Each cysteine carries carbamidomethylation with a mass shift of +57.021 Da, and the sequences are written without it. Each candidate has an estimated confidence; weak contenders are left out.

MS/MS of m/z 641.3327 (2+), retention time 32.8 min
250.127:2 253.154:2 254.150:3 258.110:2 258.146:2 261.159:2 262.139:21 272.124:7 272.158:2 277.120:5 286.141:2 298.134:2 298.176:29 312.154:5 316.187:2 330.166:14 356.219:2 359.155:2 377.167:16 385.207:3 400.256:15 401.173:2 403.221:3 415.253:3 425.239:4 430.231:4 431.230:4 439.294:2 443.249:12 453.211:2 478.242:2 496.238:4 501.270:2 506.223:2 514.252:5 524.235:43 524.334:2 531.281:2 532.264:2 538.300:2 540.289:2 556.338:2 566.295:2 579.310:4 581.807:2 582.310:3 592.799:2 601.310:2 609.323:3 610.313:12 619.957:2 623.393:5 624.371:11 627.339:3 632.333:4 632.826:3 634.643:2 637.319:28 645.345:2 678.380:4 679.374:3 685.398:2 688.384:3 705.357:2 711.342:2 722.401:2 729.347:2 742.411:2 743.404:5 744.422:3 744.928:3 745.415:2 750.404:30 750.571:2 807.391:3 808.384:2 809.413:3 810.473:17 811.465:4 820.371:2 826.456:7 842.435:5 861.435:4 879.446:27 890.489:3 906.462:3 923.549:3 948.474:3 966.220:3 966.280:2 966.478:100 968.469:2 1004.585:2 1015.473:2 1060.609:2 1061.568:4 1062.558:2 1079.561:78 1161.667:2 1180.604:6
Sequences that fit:
* TTLSELIFDDK (99%)
Mods: none
Elemental formula: C57H92N12O21
Error: +0.7 ppm
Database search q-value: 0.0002
Protein: NADH-quinone oxidoreductase subunit F (MXAN_1085, Q1DDC8)
Location: 264-274
Cleavage: one end was not made by the enzyme
Fragment ions: y2 = 262.139, y3 = 377.167, y4 = 524.235, y5 = 637.319, y6 = 750.404, y7 = 879.446, y8 = 966.478, y9 = 1079.561, y9^2+ = 540.289, y10 = 1180.604, b3 = 316.187, b4 = 403.221, b5 = 532.264, b6 = 645.345, y3-H2O = 359.155, y4-H2O = 506.223, y7-H2O = 861.435, y8-H2O = 948.474, y9-H2O^2+ = 531.281, y10-H2O^2+ = 581.807, b3-H2O = 298.176, b4-H2O = 385.207, b5-H2O = 514.252, b6-H2O = 627.339, p-H2O^2+ = 632.333, int(IF) = 261.159, int(LSE-H2O) = 312.154, int(LSE) = 330.166, int(ELI) = 356.219, int(LSEL) = 443.249, y10-H2O^2+ iso1 = 582.310

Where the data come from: Taxon: Myxococcus xanthus DK 1622. Sample conditions: strain: DK1622 background; material: cells. The sample was digested using trypsin. Peptides were fragmented with HCD and the spectra were recorded on Orbitrap Exploris 480.